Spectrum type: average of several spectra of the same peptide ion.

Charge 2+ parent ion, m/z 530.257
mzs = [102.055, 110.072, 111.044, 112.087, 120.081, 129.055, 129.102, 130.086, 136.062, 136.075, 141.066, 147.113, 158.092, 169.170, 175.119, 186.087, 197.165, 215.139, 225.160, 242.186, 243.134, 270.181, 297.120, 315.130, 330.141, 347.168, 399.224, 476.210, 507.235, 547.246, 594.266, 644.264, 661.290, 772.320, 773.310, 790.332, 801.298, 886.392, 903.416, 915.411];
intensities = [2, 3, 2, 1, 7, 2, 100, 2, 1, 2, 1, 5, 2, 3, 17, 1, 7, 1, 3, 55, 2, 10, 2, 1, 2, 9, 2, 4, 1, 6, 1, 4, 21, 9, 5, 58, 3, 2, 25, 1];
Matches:
* (cam)-VLENAEGDR - 0.99
Theoretical neutral mass: 1058.4993 Da
Intensity explained: 88%
Bond coverage: 7 of 8
From protein: Chaperone protein DnaK (dnaK, P0A6Y8)
Position in protein: 26-34
Residues whose order the peaks leave open: G7-D8
Identified fragments:
102.055	imm E
112.087	imm R-NH3
129.102	a1
158.092	y1-NH3
175.119	y1
186.087	internal NA
215.139	internal LE-CO
242.186	a2
243.134	internal LE
270.181	b2
297.120	internal ENA-H2O
315.130	internal ENA
330.141	y3-NH3
347.168	y3
399.224	b3
476.210	y4
547.246	y5
644.264	y6-NH3
661.290	y6
772.320	y7-H2O
773.310	y7-NH3
790.332	y7
886.392	y8-NH3
903.416	y8

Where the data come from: Sample: Escherichia coli. Fragmentation: HCD.